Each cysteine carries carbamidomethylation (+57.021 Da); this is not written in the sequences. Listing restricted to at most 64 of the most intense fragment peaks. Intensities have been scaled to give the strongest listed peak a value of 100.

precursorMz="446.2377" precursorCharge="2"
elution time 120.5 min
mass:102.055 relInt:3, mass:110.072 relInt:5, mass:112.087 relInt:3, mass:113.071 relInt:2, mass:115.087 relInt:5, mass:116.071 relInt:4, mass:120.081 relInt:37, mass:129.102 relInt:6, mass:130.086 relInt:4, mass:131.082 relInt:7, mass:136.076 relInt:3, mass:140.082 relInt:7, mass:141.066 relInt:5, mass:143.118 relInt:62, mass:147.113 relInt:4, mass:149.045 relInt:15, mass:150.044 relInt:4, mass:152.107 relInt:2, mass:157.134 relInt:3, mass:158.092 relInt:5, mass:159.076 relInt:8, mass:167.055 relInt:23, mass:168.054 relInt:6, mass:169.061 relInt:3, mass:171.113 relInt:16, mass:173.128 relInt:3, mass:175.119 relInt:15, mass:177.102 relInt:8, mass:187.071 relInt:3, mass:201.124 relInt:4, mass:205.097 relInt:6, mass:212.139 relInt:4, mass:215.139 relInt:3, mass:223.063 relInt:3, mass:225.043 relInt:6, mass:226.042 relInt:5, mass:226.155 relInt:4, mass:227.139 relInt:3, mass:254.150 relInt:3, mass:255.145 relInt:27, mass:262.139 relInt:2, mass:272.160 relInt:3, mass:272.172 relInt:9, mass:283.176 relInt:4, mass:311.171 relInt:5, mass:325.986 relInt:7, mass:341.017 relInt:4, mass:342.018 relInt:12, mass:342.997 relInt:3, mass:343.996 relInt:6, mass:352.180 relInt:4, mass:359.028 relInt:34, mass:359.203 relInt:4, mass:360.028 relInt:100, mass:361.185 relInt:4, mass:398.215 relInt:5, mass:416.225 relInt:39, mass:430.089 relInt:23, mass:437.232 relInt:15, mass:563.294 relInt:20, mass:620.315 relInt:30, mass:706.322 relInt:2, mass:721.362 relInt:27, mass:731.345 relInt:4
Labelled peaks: 112.09 (imm R-NH3), 120.08 (imm F), 131.08 (internal TG-CO), 141.07 (internal TG-H2O), 143.12 (a2), 158.09 (y1-NH3), 159.08 (internal TG), 171.11 (b2), 175.12 (y1), 177.10 (internal GF-CO), 205.10 (internal GF), 215.14 (internal LT), 254.15 (b3-H2O), 255.15 (y2-NH3), 272.16 (b3), 272.17 (y2), 311.17 (b4-H2O), 352.18 (y7-H2O^2+), 359.20 (y3), 361.19 (y7^2+), 398.22 (y4-H2O), 416.23 (y4), 437.23 (precursor-H2O^2+), 563.29 (y5), 721.36 (y7)
Peptide: GLTGFGSPR - confident, 99%
Molecular formula: C39H62N12O12
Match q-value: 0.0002
Precursor neutral mass: 890.461 Da
Residues the ladder does not order: G1-L2

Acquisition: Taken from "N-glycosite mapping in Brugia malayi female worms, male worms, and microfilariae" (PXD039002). Species: Brugia malayi. Conditions of this sample: material: whole worms; time: adult male; treatment: PNGase F deglycosylation in 18O water; extract: total tryptic peptides (no enrichment). For digestion, trypsin was used. The spectra were recorded on Q Exactive.